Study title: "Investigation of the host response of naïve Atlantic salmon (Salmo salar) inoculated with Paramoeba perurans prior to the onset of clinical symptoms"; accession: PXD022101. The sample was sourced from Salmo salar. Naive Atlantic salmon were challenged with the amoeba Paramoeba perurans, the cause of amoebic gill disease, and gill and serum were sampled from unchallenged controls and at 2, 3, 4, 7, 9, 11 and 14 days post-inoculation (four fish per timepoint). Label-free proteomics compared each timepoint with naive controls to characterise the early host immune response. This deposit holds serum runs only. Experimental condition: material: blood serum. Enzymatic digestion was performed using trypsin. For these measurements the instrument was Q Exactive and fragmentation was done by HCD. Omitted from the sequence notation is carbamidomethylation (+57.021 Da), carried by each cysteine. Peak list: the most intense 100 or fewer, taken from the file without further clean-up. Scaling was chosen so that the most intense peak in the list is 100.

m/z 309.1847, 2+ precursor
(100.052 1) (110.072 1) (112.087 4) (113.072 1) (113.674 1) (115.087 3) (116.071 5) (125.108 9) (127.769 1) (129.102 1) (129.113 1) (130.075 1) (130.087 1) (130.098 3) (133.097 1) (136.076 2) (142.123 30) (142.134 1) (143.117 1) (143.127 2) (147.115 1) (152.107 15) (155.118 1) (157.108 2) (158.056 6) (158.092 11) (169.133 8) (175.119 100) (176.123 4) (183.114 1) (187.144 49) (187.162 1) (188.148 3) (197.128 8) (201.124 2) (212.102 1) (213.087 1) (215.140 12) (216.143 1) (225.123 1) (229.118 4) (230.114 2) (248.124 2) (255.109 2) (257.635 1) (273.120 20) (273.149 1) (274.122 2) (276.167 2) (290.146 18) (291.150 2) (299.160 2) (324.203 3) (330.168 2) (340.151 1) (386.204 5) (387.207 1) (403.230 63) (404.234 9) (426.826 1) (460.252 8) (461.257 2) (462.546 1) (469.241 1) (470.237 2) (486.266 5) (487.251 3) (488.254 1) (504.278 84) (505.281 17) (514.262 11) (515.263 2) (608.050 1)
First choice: LTAGAGK - 70%
Interpreted peaks:
504.28 → y6+
403.23 → y5+
187.14 → a2+
505.28 → y6+ iso1
215.14 → b2+
404.23 → y5+ iso1
197.13 → b2-H2O+
486.27 → y6-H2O+
386.20 → y5-NH3+
487.25 → y6-NH3+
188.15 → a2+ iso1
230.11 → TAG internal
212.10 → TAG-H2O internal
129.10 → y1-H2O+
216.14 → b2+ iso1
387.21 → y5-NH3+ iso1
130.09 → y1-NH3+
488.25 → y6-NH3+ iso1
147.12 → y1+